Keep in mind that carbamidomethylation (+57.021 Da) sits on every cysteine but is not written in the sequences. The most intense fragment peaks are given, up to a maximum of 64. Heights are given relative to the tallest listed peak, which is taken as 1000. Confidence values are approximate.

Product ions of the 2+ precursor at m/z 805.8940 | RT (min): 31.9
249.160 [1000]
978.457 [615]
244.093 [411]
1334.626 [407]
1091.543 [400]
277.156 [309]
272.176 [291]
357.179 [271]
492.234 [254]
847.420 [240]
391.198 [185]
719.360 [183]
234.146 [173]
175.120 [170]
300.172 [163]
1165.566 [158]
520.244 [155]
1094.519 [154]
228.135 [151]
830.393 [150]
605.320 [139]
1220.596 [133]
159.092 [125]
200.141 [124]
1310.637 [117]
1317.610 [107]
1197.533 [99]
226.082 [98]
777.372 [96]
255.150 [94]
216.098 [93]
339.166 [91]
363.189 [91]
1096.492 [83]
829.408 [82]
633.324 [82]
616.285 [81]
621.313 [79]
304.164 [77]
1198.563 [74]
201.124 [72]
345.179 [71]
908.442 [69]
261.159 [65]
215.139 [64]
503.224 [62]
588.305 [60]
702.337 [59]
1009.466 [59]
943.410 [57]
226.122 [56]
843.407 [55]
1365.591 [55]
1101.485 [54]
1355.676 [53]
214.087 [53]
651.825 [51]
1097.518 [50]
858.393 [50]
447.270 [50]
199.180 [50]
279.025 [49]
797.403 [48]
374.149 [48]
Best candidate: YINELMQNLEESK
Posterior probability: 0.99
PTMs: none
Theoretical neutral mass: 1609.7658 Da
Observed mass: 1609.773 Da
Peak identities:
- 249.160: a(2)
- 978.457: y(8)
- 244.093: int NE
- 1334.626: y(11)
- 1091.543: y(9)
- 277.156: b(2)
- 357.179: int INE
- 492.234: y(4)
- 847.420: y(7)
- 391.198: b(3)
- 719.360: y(6)
- 234.146: y(2)
- 520.244: b(4)
- 228.135: int IN
- 830.393: y(7)-17
- 605.320: y(5)
- 1220.596: y(10)
- 200.141: int IN-28
- 1317.610: y(11)-17
- 226.082: int NE-18
- 216.098: int NE-28
- 339.166: int INE-18
- 363.189: y(3)
- 829.408: y(7)-18
- 633.324: b(5)
- 345.179: y(3)-18
- 702.337: y(6)-17
- 374.149: int MQN

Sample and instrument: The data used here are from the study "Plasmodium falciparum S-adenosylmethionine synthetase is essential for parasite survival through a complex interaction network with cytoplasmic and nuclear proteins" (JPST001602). Recorded for this sample: organism: Plasmodium falciparum; strain: NF54; extract: streptavidin pull-down of biotinylated proteins; method: nanoLC-MS/MS Orbitrap Exploris 480 DDA positive mode. The sample was digested using trypsin. The method of fragmentation was HCD.